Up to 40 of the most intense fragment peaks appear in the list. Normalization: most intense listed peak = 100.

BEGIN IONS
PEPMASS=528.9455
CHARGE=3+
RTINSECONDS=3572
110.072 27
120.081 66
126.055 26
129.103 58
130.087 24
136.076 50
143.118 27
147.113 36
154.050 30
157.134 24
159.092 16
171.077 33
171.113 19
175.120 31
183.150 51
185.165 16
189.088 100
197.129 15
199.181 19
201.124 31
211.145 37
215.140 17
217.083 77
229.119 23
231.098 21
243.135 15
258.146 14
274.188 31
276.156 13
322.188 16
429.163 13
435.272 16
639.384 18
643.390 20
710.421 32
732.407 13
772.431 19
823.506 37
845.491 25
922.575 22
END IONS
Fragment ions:
147.113 y1 +K
276.156 y2 +E
639.384 y5 +HLI
710.421 y6 +A
823.506 y7 +L
922.575 y8 +V
217.083 b2 +SE
129.103 y1-H2O
130.087 y1-NH3
258.146 y2-H2O
189.088 a2
322.188 internal LAH
435.272 internal LAHL
110.072 Imm-H
Potential peptides: {"SETDTEVLAHLIEK": "99%"}
Modified residues: none; Matched intensity: 42%; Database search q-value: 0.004; Cleavage: one end was not made by the enzyme

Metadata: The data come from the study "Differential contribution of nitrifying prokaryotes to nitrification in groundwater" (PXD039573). Experimental condition: material: groundwater filter biomass (0.2 µm); setting: karstic carbonate rock aquifer groundwater; extract: phenol-chloroform protein extract, in-gel tryptic digest. Digestion: trypsin. The measurements used Q Exactive HF as the mass spectrometer and HCD for fragmentation.